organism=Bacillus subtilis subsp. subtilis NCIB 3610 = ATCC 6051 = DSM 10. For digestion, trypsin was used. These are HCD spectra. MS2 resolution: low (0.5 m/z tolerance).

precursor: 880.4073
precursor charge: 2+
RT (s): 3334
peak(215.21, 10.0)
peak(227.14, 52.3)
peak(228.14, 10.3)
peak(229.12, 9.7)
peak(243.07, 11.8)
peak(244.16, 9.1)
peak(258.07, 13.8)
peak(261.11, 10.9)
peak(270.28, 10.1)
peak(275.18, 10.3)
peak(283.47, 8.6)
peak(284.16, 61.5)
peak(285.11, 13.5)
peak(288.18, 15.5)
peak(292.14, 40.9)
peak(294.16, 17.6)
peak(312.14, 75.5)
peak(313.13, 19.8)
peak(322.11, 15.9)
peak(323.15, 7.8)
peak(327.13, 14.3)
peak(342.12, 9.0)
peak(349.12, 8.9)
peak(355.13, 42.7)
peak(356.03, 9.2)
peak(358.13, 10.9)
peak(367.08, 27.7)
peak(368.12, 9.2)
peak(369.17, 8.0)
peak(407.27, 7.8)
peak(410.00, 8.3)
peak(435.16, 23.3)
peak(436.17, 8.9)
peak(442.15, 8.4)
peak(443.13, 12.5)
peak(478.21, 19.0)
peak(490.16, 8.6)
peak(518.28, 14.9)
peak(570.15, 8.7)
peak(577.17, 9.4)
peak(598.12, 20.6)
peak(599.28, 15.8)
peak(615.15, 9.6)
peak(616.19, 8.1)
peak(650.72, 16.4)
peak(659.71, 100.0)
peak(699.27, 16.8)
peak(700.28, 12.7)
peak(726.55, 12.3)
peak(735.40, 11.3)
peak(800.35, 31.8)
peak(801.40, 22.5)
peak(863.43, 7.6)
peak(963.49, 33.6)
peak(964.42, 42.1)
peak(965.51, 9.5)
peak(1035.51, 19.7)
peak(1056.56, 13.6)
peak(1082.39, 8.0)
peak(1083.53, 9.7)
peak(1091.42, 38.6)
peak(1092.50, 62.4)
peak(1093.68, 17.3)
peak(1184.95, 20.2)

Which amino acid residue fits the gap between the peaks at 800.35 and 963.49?
The gap comes to 163.14. The residue that fits is tyrosine (Y), residue mass 163.06.

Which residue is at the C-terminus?
The residue is arginine (R).

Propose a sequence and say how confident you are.
[-17.0265]-QAEMPEGAYTTYLFR
Probability correct: 99%

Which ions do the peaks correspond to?
322.11: y2 | 435.16: y3 | 598.12: y4 | 699.27: y5 | 800.35: y6 | 963.49: y7 | 1091.42: y9 | 659.71: y11²⁺ | 312.14: b3 | 443.13: b4 | 284.16: a3 | 436.17: y3 13C